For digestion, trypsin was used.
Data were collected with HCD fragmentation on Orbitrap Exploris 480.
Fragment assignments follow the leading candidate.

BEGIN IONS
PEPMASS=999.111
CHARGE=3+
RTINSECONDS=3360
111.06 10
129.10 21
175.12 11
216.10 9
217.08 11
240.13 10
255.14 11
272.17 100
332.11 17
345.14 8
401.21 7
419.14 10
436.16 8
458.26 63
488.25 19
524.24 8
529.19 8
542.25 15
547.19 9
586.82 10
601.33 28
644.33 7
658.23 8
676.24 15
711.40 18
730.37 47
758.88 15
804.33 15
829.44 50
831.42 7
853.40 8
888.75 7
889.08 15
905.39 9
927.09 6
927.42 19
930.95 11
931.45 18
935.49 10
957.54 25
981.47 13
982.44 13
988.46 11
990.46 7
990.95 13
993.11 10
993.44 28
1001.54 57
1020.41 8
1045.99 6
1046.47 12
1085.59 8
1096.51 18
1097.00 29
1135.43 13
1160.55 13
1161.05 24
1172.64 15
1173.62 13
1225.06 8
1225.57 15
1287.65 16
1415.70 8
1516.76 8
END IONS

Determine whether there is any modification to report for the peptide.
No.

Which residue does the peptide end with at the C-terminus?
Arginine, symbol R.

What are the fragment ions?
m/z 175.12: y1
m/z 216.10: int(SQ)
m/z 217.08: b2
m/z 255.14: y2-NH3
m/z 272.17: y2
m/z 332.11: b3
m/z 345.14: int(SQE)
m/z 401.21: y3
m/z 419.14: b4
m/z 488.25: y4
m/z 529.19: b5-H2O
m/z 547.19: b5
m/z 586.82: y10++
m/z 601.33: y5
m/z 644.33: y11++
m/z 658.23: b6-H2O
m/z 676.24: b6
m/z 730.37: y6
m/z 758.88: y13++
m/z 804.33: b7
m/z 829.44: y7
m/z 888.75: y23+++
m/z 889.08: y23+++ isotope
m/z 905.39: b8
m/z 930.95: y16++
m/z 931.45: y16++ isotope
m/z 957.54: y8
m/z 988.46: y17++
m/z 993.11: parent-H2O+++
m/z 993.44: parent-NH3+++
m/z 1020.41: b9
m/z 1085.59: y9
m/z 1096.51: y19++
m/z 1097.00: y19++ isotope
m/z 1135.43: b10
m/z 1160.55: y20++
m/z 1161.05: y20++ isotope
m/z 1172.64: y10
m/z 1225.06: y21++
m/z 1225.57: y21++ isotope
m/z 1287.65: y11
m/z 1415.70: y12
m/z 1516.76: y13

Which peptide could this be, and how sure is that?
  TDDSQEKTDDSQETQDSQKVELSEPR (almost certain, 99%)